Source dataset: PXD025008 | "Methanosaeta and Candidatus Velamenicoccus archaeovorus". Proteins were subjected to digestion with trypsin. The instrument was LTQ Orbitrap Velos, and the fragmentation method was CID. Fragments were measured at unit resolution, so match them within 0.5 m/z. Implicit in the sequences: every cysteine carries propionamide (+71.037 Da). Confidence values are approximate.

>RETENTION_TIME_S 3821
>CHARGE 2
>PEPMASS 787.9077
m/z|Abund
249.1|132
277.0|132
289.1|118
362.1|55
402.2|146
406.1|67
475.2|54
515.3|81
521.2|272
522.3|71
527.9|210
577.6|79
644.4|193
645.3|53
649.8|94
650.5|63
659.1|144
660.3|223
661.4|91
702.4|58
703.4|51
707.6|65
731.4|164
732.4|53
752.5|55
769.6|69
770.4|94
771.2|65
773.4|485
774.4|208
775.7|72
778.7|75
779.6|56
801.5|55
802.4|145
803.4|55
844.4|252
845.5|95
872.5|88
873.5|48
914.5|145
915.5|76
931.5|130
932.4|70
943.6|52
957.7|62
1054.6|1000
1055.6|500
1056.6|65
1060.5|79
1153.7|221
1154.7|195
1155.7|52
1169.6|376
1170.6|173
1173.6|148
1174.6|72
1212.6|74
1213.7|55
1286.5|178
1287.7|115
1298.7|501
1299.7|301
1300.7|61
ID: YIEDPLAEEIIGGR 0.99
Modified residues: none | Elemental formula: C70H111N17O24 | Monoisotopic mass: 1573.7988 Da | Precursor error: +1.3 ppm | Intensity explained: 72% | Bond coverage: 9 of 13 | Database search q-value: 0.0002 | Measured neutral mass: 1573.801 Da | Order not shown by the fragments: Y1-I2, P5-L6, G12-R14
Annotation: y10 = 1054.6 | y12 = 1298.7 | y10 isotope = 1055.6 | y7 = 773.4 | y11 = 1169.6 | y12 isotope = 1299.7 | b4 = 521.2 | y8 = 844.4 | y10++ = 527.9 | y7 isotope = 774.4 | y6 = 644.4 | b11 = 1286.5 | y11 isotope = 1170.6 | b6 = 731.4 | b10 = 1173.6 | y4 = 402.2 | b7 = 802.4 | a2 = 249.1 | b2 = 277.0 | b8 = 931.5 | y3 = 289.1 | b11 isotope = 1287.7 | y8 isotope = 845.5 | y12++ = 649.8 | y5 = 515.3 | b9 = 1060.5 | b10 isotope = 1174.6 | b4 isotope = 522.3 | b8 isotope = 932.4 | b3 = 406.1 | b7 isotope = 803.4 | y6 isotope = 645.3 | b6 isotope = 732.4